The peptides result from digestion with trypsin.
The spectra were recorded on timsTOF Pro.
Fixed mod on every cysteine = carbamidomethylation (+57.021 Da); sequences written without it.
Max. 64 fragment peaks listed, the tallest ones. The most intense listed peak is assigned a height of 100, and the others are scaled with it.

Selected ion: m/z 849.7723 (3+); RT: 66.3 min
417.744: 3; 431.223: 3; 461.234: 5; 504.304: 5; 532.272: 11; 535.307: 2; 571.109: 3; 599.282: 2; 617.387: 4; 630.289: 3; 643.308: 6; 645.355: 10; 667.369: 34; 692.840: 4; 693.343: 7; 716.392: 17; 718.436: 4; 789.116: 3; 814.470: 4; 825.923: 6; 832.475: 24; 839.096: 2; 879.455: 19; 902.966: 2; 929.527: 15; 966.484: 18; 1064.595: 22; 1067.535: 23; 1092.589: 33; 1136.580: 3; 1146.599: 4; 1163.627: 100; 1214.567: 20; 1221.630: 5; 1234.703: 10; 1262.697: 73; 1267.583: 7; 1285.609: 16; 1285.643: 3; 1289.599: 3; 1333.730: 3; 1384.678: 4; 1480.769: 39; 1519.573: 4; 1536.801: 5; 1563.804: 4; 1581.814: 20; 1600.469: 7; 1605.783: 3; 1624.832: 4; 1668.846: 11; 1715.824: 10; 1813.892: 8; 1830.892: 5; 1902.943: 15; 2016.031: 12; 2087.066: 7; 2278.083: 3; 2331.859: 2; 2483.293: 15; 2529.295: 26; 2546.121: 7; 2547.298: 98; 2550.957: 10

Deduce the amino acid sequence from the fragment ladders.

Charge 3+ and m/z 849.7723 put the neutral mass of the precursor at 2546.295 Da.

y ladder as read from the C-terminus, with water plus a proton (19.018) as the base:
y? 461.234: +442.216 = a stretch that the mass alone does not identify
y? 532.272: +71.038 = A
y? 645.355: +113.083 = L/I
y? 716.392: +71.037 = A
y? 879.455: +163.063 = Y
y? 966.484: +87.029 = S
y? 1067.535: +101.051 = T
y? 1214.567: +147.032 = M(+15.99)
y? 1285.609: +71.042 = A
y? 1384.678: +99.069 = V
y? 1715.824: +331.146 = a stretch that the mass alone does not identify
What is left from the last y ion to MH+: 831.48 = a stretch that the mass alone does not identify

b-ion ladder, read starting at the N-terminus, from a single proton (1.007):
b? 504.304: +503.297 = a stretch that the mass alone does not identify
b? 617.387: +113.083 = L/I
b? 718.436: +101.049 = T
b? 832.475: +114.039 = N
b? 929.527: +97.052 = P
b? 1092.589: +163.062 = Y
b? 1163.627: +71.038 = A
b? 1262.697: +99.070 = V
b? 1333.730: +71.033 = A
b? 1480.769: +147.039 = M(+15.99)
b? 1581.814: +101.045 = T
b? 1668.846: +87.032 = S
b? 1902.943: +234.097 = possibly A + Y, or F + S, or H + P
b? 2016.031: +113.088 = L/I
b? 2087.066: +71.035 = A
End of the b ladder to MH+ - H2O: 442.23 = a stretch that the mass alone does not identify

Result: [503.297 Da]LTNPYAVAM[+15.9949]TSYALA[442.216 Da], incomplete where a mass is shown. Each L may be isoleucine.

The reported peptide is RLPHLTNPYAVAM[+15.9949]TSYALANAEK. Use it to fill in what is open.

RLPH weighs 503.297, for the gap of 503.297.
NAEK weighs 442.218, for the gap of 442.216.
The whole peptide comes to 2546.295 Da, against 2546.295 measured.

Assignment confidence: 99%
Peak labels: b10 at 1163.627 | p at 2547.298 | b11 at 1262.697 | b13 at 1480.769 | b12++ at 667.369 | b9 at 1092.589 | b7 at 832.475 | y10 at 1067.535 | a9 at 1064.595 | b14 at 1581.814 | y11 at 1214.567 | y8 at 879.455 | y9 at 966.484 | y7 at 716.392 | y12 at 1285.609 | b8 at 929.527 | b17 at 1902.943 | b18 at 2016.031 | y5 at 532.272 | b15 at 1668.846 | y6 at 645.355 | y16 at 1715.824 | a11 at 1234.703 | b16-H2O at 1813.892 | y13++ 13C at 693.343 | y12-H2O at 1267.583 | b19 at 2087.066 | b15-H2O++ at 825.923 | y12++ at 643.308 | b4 at 504.304 | y4 at 461.234 | b14-H2O at 1563.804 | b5 at 617.387 | b10-NH3 at 1146.599 | y13++ at 692.840 | b6 at 718.436 | y13 at 1384.678 | b7-H2O at 814.470 | b12 at 1333.730 | y8-H2O++ at 431.223 | b21++ at 1136.580